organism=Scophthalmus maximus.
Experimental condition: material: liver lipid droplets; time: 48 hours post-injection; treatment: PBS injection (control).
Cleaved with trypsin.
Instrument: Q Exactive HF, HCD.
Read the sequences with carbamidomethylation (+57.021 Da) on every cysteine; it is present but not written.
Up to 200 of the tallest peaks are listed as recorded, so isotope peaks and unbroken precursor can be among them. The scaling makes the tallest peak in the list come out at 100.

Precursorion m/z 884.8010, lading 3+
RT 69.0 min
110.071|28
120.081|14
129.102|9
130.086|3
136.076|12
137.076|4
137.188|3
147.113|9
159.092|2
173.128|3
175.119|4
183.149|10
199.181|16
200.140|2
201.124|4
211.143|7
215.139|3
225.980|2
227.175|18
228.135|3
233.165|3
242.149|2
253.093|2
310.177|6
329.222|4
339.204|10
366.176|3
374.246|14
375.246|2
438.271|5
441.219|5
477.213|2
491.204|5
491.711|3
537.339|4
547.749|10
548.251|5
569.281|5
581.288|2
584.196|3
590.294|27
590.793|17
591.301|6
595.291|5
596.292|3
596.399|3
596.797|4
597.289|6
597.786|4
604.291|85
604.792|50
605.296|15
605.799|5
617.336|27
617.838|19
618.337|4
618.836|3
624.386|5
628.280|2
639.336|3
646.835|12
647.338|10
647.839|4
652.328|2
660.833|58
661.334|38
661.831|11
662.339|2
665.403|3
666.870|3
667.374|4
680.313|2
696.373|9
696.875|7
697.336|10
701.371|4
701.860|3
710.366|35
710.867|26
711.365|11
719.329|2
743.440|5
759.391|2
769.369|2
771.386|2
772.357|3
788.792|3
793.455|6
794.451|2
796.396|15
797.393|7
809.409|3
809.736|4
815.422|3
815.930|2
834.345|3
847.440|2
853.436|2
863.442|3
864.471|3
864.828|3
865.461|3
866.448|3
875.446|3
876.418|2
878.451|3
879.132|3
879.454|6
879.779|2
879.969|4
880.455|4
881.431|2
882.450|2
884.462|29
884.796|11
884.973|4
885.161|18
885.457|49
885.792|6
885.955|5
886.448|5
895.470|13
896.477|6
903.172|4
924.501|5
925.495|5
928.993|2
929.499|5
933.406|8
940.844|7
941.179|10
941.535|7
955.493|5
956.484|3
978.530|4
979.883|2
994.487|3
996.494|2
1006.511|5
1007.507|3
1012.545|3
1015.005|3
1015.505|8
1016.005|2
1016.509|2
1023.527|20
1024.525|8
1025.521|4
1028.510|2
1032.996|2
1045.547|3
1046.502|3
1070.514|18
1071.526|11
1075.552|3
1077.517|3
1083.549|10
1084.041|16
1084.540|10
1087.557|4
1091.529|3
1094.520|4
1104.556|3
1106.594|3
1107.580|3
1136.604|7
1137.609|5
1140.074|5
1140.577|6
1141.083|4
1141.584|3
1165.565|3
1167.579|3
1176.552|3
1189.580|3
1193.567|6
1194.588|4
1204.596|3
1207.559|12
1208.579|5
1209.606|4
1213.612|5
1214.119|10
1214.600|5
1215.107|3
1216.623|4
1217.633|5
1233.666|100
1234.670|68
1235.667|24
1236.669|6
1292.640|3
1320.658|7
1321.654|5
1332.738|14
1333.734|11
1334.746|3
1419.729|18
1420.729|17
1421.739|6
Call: ILFLHSEDDHLVPIQVVQQMYK
Est. probability: 0.99
Modified residues: none
Molecular formula: C122H190N30O34S
Calculated monoisotopic mass: 2651.3781 Da
Precursor error: +1.1 ppm
Backbone bonds with an ion: 17 of 21
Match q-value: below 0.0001
Marked peaks: imm(H) 110.071, imm(F) 120.081, y1-H2O 129.102, y1-NH3 130.086, imm(Y) 136.076, y1 147.113, int PI-CO 183.149, a2 199.181, int QV-CO 200.140, int PI 211.143, b2 227.175, int QV 228.135, int IQ 242.149, int DH 253.093, y2 310.177, int PIQ 339.204, int DHL 366.176, b3 374.246, b3 isotope 375.246, int VPIQ 438.271, y3 441.219, int PIQVV 537.339, y4 569.281, b10-H2O^2 595.291, b10^2 604.291, b10^2 isotope 604.792, b10^2 2nd isotope 605.296, b10^2 3rd isotope 605.799, y10^2 617.336, y10^2 isotope 617.838, y10^2 2nd isotope 618.337, y10^2 3rd isotope 618.836, b5 624.386, b11^2 660.833, b11^2 isotope 661.334, b11^2 2nd isotope 661.831, int PIQVVQ 665.403, y11^2 666.870, y11^2 isotope 667.374, y5-NH3 680.313, y5 697.336, b12^2 710.366, b12^2 isotope 710.867, b12^2 2nd isotope 711.365, y6 796.396, y6 isotope 797.393, y20^3 809.409, y20^3 isotope 809.736, y7-NH3 878.451, precursor-NH3^3 879.132, b15^2 879.454, precursor^3 884.796, y7 895.470, y7 isotope 896.477, b16^2 928.993, b16^2 isotope 929.499, b8 955.493, b17^2 978.530, y8-NH3 1006.511, y8-NH3 isotope 1007.507, y17^2 1015.005, y17^2 isotope 1015.505, y17^2 2nd isotope 1016.005, y17^2 3rd isotope 1016.509, y8 1023.527, y8 isotope 1024.525, y8 2nd isotope 1025.521, b9 1070.514, b9 isotope 1071.526, b19^2 1106.594, y9 1136.604, y9 isotope 1137.609, y19^2 1140.074, y19^2 isotope 1140.577, y19^2 2nd isotope 1141.083, y19^2 3rd isotope 1141.584, y20-H2O^2 1204.596, y20^2 1213.612, y20^2 isotope 1214.119, y10 1233.666, y10 isotope 1234.670, y10 2nd isotope 1235.667, y10 3rd isotope 1236.669, b11 1320.658, b11 isotope 1321.654, y11 1332.738, y11 isotope 1333.734, y11 2nd isotope 1334.746, b12 1419.729, b12 isotope 1420.729, b12 2nd isotope 1421.739